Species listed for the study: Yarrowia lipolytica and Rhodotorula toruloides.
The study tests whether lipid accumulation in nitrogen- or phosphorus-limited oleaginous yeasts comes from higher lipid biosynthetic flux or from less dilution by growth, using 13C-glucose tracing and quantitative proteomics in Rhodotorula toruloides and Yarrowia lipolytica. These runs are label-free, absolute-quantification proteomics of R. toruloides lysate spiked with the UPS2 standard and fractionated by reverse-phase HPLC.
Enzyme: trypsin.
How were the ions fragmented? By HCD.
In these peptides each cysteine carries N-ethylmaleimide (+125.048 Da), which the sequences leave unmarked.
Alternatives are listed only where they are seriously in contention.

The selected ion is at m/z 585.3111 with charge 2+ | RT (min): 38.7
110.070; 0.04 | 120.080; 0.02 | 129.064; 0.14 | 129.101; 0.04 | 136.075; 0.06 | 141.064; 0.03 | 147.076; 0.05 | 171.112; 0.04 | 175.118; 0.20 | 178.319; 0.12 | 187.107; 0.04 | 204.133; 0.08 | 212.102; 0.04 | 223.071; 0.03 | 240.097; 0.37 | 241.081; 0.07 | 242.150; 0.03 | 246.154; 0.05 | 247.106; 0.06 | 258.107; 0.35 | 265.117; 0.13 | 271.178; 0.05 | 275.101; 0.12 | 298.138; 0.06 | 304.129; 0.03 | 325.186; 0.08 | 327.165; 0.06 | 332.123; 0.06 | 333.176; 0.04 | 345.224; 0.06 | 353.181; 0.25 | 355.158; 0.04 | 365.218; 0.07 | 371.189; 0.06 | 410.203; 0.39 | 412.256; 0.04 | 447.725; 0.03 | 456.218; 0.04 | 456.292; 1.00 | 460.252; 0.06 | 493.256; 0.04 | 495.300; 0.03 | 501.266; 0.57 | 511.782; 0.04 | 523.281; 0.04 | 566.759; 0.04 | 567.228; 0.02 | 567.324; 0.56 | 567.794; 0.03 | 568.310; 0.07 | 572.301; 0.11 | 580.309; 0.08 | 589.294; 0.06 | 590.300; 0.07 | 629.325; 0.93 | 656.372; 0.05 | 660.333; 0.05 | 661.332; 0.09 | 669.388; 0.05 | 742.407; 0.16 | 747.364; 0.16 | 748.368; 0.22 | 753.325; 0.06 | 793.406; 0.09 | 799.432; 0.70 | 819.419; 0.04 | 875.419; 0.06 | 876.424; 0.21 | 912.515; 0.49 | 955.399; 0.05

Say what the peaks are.
y2 = 204.13 | y3 = 333.18 | y5 = 501.27 | y6 = 572.30 | y7 = 629.33 | y8 = 742.41 | y9 = 799.43 | y10 = 912.52 | b2 = 258.11 | b3 = 371.19 | y1-H2O = 129.10 | y2-NH3 = 187.11 | y11-H2O++ = 511.78 | b2-H2O = 240.10 | b2-NH3 = 241.08 | b3-H2O = 353.18 | b4-H2O = 410.20 | b5-H2O = 523.28 | b6-H2O = 580.31 | internal GA = 129.06 | internal LG = 171.11 | internal QL = 242.15 | internal PAE = 298.14 | internal PAEG = 355.16 | internal QLGL = 412.26

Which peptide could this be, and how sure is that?
EQLGLGAPAEGK 0.99

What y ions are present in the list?
y2, y3, y5, y6, y7, y8, y9 and y10.

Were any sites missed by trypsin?
No.

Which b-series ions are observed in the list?
b2 and b3.

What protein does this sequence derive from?
BY PROTMAP: gi|472584833|gb|EMS22408.1| nucleus export protein Brr6 [Rhodosporidium toruloides NP11] gi|647401032|emb|CDR46963.1| RHTO0S13e04126g1_1 [Rhodosporidium toruloides] (FGENESH: predicted gene_18.60, A0A0K3CRB8, Rhodotorula toruloides), residues 440 to 451 (other genes whose proteins hold it: 1).